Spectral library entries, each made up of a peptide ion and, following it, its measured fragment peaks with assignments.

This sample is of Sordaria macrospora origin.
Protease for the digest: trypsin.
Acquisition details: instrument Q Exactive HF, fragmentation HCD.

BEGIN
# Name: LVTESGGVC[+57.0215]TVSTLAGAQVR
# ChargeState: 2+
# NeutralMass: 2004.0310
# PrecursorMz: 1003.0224
ProductMz,rel. int.,ion
175.119,10,y1
185.165,38,a2
213.161,13,b2
305.106,13,
417.749,9,
513.227,13,
530.304,37,y5
601.343,36,y6
644.327,9,b7
714.428,11,y7
902.510,72,y9
1061.146,9,
1102.628,33,y11
1158.193,9,
1262.650,100,y12
1351.293,13,
1351.663,31,
1361.714,14,y13
1418.726,9,y14
1475.743,47,b15
1562.784,39,y16
END
Certainty: almost certain

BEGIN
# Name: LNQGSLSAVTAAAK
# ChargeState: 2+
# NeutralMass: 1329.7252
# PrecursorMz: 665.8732
ProductMz,rel. int.,ion
101.072,36,immonium Q
110.072,5,
129.103,20,y1-H2O
130.087,12,y1-NH3
132.077,19,
147.114,27,y1
173.129,13,
183.114,39,
186.088,11,QG internal
200.140,16,a2
201.123,6,y2-NH3
211.108,24,b2-NH3
218.151,29,y2
222.561,6,
226.083,18,
228.135,56,b2
240.133,4,
243.110,31,NQ internal
245.161,16,
254.150,5,
255.108,6,
256.092,4,
266.077,5,
283.103,5,
289.189,27,y3
300.129,7,NQG internal
305.094,5,
315.166,6,TAAA internal
323.172,6,
339.167,12,b3-NH3
341.181,19,
351.166,5,
356.193,17,b3
360.223,25,y4
369.178,4,
370.133,5,
412.217,6,
420.187,6,
430.229,5,
438.199,18,
448.183,7,
455.224,11,
461.272,63,y5
465.212,7,
466.201,6,
501.272,6,
509.239,4,
543.303,14,y12-H2O²⁺
554.294,5,
560.344,34,y6
631.379,47,y7
718.412,100,y8
740.384,5,
831.492,48,y9
868.444,5,
918.531,38,y10
957.533,6,y11-H2O
975.552,92,y11
1085.572,4,
1086.586,20,y12-NH3
1103.598,18,y12
1228.606,5,
1336.958,5,
1337.327,6,
END
Certainty: almost certain

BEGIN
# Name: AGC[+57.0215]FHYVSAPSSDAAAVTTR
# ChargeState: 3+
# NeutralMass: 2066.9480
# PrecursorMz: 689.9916
ProductMz,rel. int.,ion
143.081,5,AA internal
157.097,28,PS-CO internal
167.082,14,PS-H2O internal
169.096,4,AP internal
173.130,13,VT-CO internal
175.119,22,y1
184.015,4,
185.093,35,PS internal
201.124,8,VT internal
212.741,5,
236.102,5,
254.113,5,PSS-H2O internal
259.140,6,y2-NH3
272.123,5,PSS internal
273.135,4,HY-CO internal
285.136,4,FH internal
290.099,4,SSD internal
301.132,6,HY internal
305.082,5,
305.115,5,
329.143,4,
354.526,4,
360.188,8,y3-NH3
369.140,22,
377.214,29,y3
387.151,54,PSSD internal
440.179,7,
448.713,4,
458.191,7,PSSDA internal
476.282,45,y4
545.225,19,
547.323,100,y5
573.231,25,b5
574.225,4,
600.262,4,
618.247,4,
618.359,100,y6
708.288,20,
736.291,44,b6
804.425,41,y8
807.354,5,
835.355,33,b7
891.452,50,y9
904.378,29,b8-H2O
922.390,25,b8
949.472,4,
960.474,7,y10-H2O
965.429,5,a9
975.417,48,b9-H2O
978.487,56,y10
979.478,15,
988.456,4,
993.423,67,b9
1075.543,28,y11
1076.530,5,
1354.661,6,
1379.553,4,b13
2090.660,4,
END
Certainty: almost certain

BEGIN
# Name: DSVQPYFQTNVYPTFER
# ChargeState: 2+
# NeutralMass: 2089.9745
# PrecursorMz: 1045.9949
ProductMz,rel. int.,ion
175.119,9,y1
177.166,4,
203.066,10,b2
226.120,6,QP internal
228.135,20,VQ internal
233.128,23,PY-CO internal
256.129,9,
261.123,24,PY internal
276.134,5,FQ internal
284.124,42,b3-H2O
302.134,8,b3
305.080,6,
305.113,5,
408.193,7,PYF internal
425.214,5,
443.232,5,
491.230,5,FQTN internal
515.381,5,
536.250,10,QPYF internal
537.243,5,
571.323,9,
632.306,5,y5-NH3
649.221,5,
649.333,79,y5
779.266,4,
812.400,39,y6
850.416,6,
911.466,8,y7
1025.493,24,y8
1102.299,6,
1126.557,37,y9
1127.541,10,
1254.624,32,y10
1255.603,9,
1348.799,6,
1364.666,5,
1401.681,31,y11
1661.803,100,y13
1662.786,80,
END
Certainty: almost certain

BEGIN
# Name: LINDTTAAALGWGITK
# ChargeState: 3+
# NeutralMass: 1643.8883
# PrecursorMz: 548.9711
ProductMz,rel. int.,ion
115.087,4,AA-CO internal
120.082,3,
129.103,15,y1-H2O
130.066,12,
130.087,4,y1-NH3
132.081,4,
133.086,32,
137.349,3,
143.082,5,AA internal
147.113,16,y1
147.963,3,
157.134,14,AL-CO internal
159.092,20,immonium W
184.072,11,
185.092,4,
185.129,3,AL internal
199.181,38,a2
215.142,3,
222.616,3,
222.637,5,
227.176,5,b2
230.077,6,ND internal
230.151,10,y2-H2O
231.529,3,
244.108,17,GW internal
248.161,46,y2
256.129,3,
272.162,3,GIT internal
301.130,29,GWG internal
302.460,3,
305.093,4,
313.115,5,NDT-H2O internal
331.125,3,NDT internal
343.160,3,IND internal
357.192,4,LGW internal
361.243,4,y3
386.218,12,
396.150,5,
414.213,12,LGWG internal
418.268,40,y4
485.196,5,
487.267,3,
515.255,4,
574.246,5,
604.344,27,y5
616.296,4,
626.334,4,
640.330,13,b6-H2O
645.284,5,
661.247,4,
661.369,100,y6
687.331,4,
711.375,4,b7-H2O
723.323,3,
729.381,6,b7
774.450,30,y7
800.415,4,b8
845.482,20,y8
846.496,3,
916.529,5,y9
987.560,6,y10
END
Certainty: almost certain